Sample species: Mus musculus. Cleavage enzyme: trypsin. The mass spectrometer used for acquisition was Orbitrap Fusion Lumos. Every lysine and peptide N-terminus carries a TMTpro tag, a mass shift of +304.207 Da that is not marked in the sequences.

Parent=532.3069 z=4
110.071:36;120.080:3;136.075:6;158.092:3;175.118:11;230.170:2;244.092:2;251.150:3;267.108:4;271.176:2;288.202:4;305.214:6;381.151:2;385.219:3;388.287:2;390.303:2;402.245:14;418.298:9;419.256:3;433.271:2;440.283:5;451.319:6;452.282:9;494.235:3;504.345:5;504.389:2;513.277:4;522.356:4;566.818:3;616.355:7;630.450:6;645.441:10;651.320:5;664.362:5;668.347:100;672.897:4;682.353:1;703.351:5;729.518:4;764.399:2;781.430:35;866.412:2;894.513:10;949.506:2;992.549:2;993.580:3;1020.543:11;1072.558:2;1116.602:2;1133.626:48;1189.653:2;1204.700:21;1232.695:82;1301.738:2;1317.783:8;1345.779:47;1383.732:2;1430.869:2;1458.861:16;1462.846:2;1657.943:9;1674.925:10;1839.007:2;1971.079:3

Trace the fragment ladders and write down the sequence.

For precursor m/z 532.3069 and charge 4+: neutral mass 2125.198 Da.

Beginning at water plus a proton (19.018), read the y ions from the C-terminus:
y1 175.118: +156.100 = R
y2 288.202: +113.084 = L/I
y3 402.245: +114.043 = N
y5 668.347: +266.102 = possibly E + H (order not shown)
y6 781.430: +113.083 = L/I
y7 894.513: +113.083 = L/I
y8 993.580: +99.067 = V
y 1462.846: +469.266 = a gap (residues unknown)
y 1674.925: +212.079 = possibly D + P (order not shown)
From the last y ion up to MH+: 451.28 = F with the terminal +304.21

b ladder as read from the N-terminus, with a proton (1.007) as the base:
b1 452.282: +451.275 = F with the terminal +304.21
b3 664.362: +212.080 = possibly D + P (order not shown)
b5 949.506: +285.144 = possibly E + R, or V + W (order not shown)
b6 1020.543: +71.037 = A
b7 1133.626: +113.083 = L/I
b8 1232.695: +99.069 = V
b9 1345.779: +113.084 = L/I
b10 1458.861: +113.082 = L/I
b 1839.007: +380.146 = a gap (residues unknown)
Beyond the last b ion, up to the whole peptide (MH+, less water): 269.19 = possibly L/I + R (order not shown)

Result: F<212.080><285.144>ALVLL<266.102>NLR, incomplete where a mass is shown. L = Leu or Ile.

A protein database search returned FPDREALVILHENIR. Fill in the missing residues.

PD weighs 212.080, for the gap of 212.080.
RE weighs 285.144, for the gap of 285.144.
HE weighs 266.102, for the gap of 266.102.
Calculated mass 2125.197 Da; observed 2125.198 Da.

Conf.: 0.99
Fragment assignments:
m/z 110.071: H immonium
m/z 120.080: F immonium
m/z 158.092: y1-NH3
m/z 175.118: y1
m/z 244.092: int. EN
m/z 251.150: int. LH
m/z 267.108: int. HE
m/z 271.176: y2-NH3
m/z 288.202: y2
m/z 305.214: whole tag
m/z 381.151: int. HEN
m/z 385.219: y3-NH3
m/z 402.245: y3
m/z 452.282: b1
m/z 494.235: int. LHEN
m/z 513.277: y4-H2O
m/z 651.320: y5-NH3
m/z 664.362: b3
m/z 668.347: y5
m/z 682.353: int. PDREAL
m/z 764.399: y6-NH3
m/z 781.430: y6
m/z 894.513: y7
m/z 949.506: b5
m/z 992.549: a6
m/z 993.580: y8
m/z 1020.543: b6
m/z 1116.602: b7-NH3
m/z 1133.626: b7
m/z 1204.700: a8
m/z 1232.695: b8
m/z 1317.783: a9
m/z 1345.779: b9
m/z 1430.869: a10
m/z 1458.861: b10
m/z 1462.846: y12
m/z 1674.925: y14
m/z 1839.007: b13